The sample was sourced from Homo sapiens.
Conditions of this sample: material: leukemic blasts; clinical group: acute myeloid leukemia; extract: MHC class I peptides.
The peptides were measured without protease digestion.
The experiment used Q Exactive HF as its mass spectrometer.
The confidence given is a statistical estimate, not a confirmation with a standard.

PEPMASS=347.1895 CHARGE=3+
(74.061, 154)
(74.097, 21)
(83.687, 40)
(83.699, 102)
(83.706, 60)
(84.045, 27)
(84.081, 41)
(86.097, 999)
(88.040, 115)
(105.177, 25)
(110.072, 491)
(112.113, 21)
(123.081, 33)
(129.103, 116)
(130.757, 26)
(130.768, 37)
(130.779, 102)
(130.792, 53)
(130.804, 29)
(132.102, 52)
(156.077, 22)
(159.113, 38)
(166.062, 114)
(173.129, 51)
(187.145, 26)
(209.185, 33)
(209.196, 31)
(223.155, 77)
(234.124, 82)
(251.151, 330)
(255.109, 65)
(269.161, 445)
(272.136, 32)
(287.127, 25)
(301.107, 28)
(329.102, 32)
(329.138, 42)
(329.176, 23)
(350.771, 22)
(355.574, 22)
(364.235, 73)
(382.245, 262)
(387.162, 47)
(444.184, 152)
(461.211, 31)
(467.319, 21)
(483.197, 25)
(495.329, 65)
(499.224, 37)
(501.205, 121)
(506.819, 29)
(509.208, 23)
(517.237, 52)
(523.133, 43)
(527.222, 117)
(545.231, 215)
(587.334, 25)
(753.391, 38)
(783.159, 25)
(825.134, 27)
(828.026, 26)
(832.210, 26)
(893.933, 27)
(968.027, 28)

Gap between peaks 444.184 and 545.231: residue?
That is a gap of 101.047, so it matches threonine (T) (residue mass 101.048).

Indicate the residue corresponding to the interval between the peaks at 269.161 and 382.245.
gap=113.084; residue=leucine or isoleucine (L/I); residue mass=113.084

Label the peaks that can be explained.
immonium T (74.061), immonium L/I (86.097), a1 (88.040), immonium H (110.072), y1 (132.102), y2-H2O (251.151), b2-NH3 (255.109), y2 (269.161), b2 (272.136), y3-H2O (364.235), y3 (382.245), b3 (387.162), b4 (444.184), y4 (495.329), a5 (517.237), b5-H2O (527.222), b5 (545.231), b7-H2O (753.391)

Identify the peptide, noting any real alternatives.
DRDGTIIHL (confident, 99%)

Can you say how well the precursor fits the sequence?
Expected m/z 347.1892; deviation +0.8 ppm.

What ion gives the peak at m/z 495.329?
m/z 495.329 is due to y4, that is, the last 4 residues (IIHL), charge 1+.